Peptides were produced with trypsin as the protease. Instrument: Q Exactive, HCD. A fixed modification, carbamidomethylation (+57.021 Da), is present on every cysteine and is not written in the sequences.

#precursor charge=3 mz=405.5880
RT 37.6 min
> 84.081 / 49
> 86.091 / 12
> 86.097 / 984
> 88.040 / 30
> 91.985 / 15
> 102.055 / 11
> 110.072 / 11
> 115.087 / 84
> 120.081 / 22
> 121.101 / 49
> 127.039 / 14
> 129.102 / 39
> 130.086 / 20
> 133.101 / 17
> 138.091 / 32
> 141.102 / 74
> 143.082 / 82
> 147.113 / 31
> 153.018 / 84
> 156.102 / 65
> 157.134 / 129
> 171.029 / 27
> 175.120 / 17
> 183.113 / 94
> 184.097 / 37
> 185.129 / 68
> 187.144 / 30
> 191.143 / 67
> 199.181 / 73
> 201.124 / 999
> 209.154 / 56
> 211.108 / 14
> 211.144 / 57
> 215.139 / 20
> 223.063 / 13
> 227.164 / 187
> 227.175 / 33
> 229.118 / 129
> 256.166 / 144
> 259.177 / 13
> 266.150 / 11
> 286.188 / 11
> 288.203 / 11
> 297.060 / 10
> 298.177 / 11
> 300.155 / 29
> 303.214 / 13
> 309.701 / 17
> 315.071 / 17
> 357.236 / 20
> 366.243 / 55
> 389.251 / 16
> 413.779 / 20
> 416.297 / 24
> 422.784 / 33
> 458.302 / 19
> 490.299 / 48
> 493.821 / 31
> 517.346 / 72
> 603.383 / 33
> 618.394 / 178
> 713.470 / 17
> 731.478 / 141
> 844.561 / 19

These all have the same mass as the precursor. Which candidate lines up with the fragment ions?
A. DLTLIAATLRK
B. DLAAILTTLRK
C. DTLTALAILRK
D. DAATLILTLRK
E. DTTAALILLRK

B

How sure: 99%
Labelled peaks: 84.081 is Imm-K-NH3 | 86.097 is Imm-L/I | 88.040 is a1 | 115.087 is int. AA-CO | 129.102 is y1-H2O | 130.086 is y1-NH3 | 143.082 is int. AA | 147.113 is y1 | 157.134 is int. LA-CO | 185.129 is int. LA | 187.144 is int. LT-CO | 199.181 is int. IL-CO | 201.124 is a2 | 211.108 is b2-H2O | 215.139 is int. LT | 227.175 is int. IL | 229.118 is b2 | 256.166 is int. LAA | 259.177 is y4++ | 286.188 is y2-NH3 | 300.155 is b3 | 303.214 is y2 | 309.701 is y5++ | 357.236 is y6-H2O++ | 366.243 is y6++ | 413.779 is y7-H2O++ | 416.297 is y3 | 422.784 is y7++ | 458.302 is y8++ | 493.821 is y9++ | 517.346 is y4 | 618.394 is y5 | 713.470 is y6-H2O | 731.478 is y6 | 844.561 is y7